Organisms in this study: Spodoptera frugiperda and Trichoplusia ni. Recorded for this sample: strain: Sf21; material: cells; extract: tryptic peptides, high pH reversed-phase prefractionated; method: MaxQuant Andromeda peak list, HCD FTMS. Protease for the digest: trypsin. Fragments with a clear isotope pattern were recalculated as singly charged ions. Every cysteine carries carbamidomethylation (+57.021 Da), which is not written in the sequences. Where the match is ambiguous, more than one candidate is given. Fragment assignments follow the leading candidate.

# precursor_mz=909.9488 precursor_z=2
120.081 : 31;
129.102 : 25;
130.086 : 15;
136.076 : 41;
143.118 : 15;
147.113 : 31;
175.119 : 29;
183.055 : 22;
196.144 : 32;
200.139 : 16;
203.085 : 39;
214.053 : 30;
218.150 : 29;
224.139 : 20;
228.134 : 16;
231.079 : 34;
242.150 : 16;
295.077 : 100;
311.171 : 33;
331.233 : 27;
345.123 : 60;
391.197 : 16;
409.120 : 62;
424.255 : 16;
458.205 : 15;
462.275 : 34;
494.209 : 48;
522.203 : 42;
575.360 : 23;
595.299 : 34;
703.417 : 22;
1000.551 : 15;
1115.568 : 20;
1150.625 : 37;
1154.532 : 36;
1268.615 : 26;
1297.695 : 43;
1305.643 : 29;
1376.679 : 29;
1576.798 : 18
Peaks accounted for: y1 147.113; y2 218.150; y3 331.233; y4 462.275; y5 575.360; y6 703.417; y10 1150.625; y11 1297.695; b2 295.077; b3 409.120; b4 522.203; y1-H2O 129.102; y1-NH3 130.086; y2-H2O 200.139; b2-CH4SO 231.079; b3-CH4SO 345.123; b4-CH4SO 458.205; a4 494.209; internal NI 228.134; internal QL 242.150; internal QYV 391.197; imm. F 120.081; imm. Y 136.076
Call: M[Oxidation]M[Oxidation]NIFGQYVQLMLAK 99%
Mods: oxidation on M1 and oxidation on M2; Mass error: -2.6 ppm; Intensity explained: 64%; Order taken from the database: G6-V9